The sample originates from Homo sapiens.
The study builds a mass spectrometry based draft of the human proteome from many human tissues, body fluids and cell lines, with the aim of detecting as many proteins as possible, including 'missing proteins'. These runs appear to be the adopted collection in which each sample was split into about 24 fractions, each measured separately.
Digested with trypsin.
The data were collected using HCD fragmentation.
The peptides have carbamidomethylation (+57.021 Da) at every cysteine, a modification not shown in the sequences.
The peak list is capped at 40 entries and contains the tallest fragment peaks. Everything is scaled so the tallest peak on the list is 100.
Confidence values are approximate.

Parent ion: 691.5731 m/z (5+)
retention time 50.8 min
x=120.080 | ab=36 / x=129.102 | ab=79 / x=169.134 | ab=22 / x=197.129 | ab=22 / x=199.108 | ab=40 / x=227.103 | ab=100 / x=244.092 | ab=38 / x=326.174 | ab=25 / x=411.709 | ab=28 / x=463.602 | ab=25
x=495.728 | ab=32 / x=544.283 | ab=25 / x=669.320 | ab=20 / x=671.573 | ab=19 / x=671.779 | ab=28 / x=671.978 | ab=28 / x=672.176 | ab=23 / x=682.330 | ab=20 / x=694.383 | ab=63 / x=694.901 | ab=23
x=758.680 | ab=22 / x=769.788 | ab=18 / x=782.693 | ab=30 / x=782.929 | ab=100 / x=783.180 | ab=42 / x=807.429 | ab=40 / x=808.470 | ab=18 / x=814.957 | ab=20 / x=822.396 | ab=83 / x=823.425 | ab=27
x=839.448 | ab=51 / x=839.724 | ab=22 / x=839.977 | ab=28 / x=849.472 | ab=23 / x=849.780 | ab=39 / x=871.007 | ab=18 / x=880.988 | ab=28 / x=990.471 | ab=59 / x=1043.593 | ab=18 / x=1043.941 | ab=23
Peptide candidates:
  VPEPGSIKVPDQGFIKFPEPGAIKVPEQGYTK at M+1, about even
  VPEPGSIKVPDQ[Deamidated]GFIKFPEPGAIKVPEQGYTK, less likely
Either deamidation, or the instrument picked a heavier isotope.
Precursor neutral mass: 3452.829 Da (M+1 peak)
Fragment annotation (best match): imm F = 120.080, y1-18 = 129.102, a2 = 169.134, b2 = 197.129, b3 = 326.174, y7^2 = 411.709, y13^2 = 694.383, b15^2 = 782.929, y15^2 = 807.429, b8 = 808.470, y7 = 822.396